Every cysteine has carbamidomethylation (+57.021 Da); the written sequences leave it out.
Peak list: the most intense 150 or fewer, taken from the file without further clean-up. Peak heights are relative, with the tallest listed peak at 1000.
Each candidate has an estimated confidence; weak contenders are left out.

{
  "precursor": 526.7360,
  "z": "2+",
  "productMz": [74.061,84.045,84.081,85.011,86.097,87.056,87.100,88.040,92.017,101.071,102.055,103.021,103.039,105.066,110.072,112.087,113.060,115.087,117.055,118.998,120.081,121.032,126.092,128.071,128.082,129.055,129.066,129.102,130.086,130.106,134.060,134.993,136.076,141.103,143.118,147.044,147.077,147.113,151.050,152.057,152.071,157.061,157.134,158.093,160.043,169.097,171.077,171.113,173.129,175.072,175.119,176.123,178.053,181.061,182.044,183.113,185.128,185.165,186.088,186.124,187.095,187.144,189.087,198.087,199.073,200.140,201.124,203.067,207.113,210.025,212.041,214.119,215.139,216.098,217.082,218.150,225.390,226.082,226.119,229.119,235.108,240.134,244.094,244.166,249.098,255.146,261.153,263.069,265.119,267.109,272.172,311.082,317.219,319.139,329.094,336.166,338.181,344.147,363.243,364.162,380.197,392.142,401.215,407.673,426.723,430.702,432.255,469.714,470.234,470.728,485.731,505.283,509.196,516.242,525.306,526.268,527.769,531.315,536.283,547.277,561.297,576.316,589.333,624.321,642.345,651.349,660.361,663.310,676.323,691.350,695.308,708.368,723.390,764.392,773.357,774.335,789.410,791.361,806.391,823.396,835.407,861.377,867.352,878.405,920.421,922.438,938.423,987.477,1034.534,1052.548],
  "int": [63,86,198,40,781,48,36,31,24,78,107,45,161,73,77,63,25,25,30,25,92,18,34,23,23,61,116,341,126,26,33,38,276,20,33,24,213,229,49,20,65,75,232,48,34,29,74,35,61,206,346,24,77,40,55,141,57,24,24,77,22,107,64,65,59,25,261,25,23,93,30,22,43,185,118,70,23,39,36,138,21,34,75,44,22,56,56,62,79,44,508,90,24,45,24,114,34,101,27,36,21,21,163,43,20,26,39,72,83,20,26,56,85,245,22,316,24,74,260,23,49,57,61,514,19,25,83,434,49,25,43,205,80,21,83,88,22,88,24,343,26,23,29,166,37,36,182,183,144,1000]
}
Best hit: SSSQFDEPR (99%)
Monoisotopic mass: 1051.4571 Da; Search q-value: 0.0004; Source protein: Inositol hexakisphosphate and diphosphoinositol-pentakisphosphate kinase (VIP1, Q06685); Protein positions: 916-924
Labelled peaks:
m/z 84.045: imm. E-H2O
m/z 88.040: imm. D
m/z 101.071: imm. Q
m/z 102.055: imm. E
m/z 112.087: imm. R-NH3
m/z 120.081: imm. F
m/z 147.077: a2
m/z 157.061: b2-H2O
m/z 158.093: y1-NH3
m/z 175.072: b2
m/z 175.119: y1
m/z 176.123: y1 M+1
m/z 244.094: b3-H2O
m/z 255.146: y2-NH3
m/z 272.172: y2
m/z 401.215: y3
m/z 430.702: y7-H2O++
m/z 516.242: y4
m/z 663.310: y5
m/z 773.357: y6-H2O
m/z 861.377: y7-NH3
m/z 878.405: y7

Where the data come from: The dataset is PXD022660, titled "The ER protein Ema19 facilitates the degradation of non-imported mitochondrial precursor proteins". The study's record names Chlamydomonas reinhardtii and Saccharomyces cerevisiae. Sample details: material: cell lysate; medium: full medium with 2% glucose; extract: GFP-Trap co-immunoprecipitation, on-bead tryptic digest. Proteins were cut into peptides with trypsin. The mass spectrometer used for acquisition was Q Exactive HF. Fragment m/z values are singly charged equivalents where a charge could be assigned, and as recorded otherwise.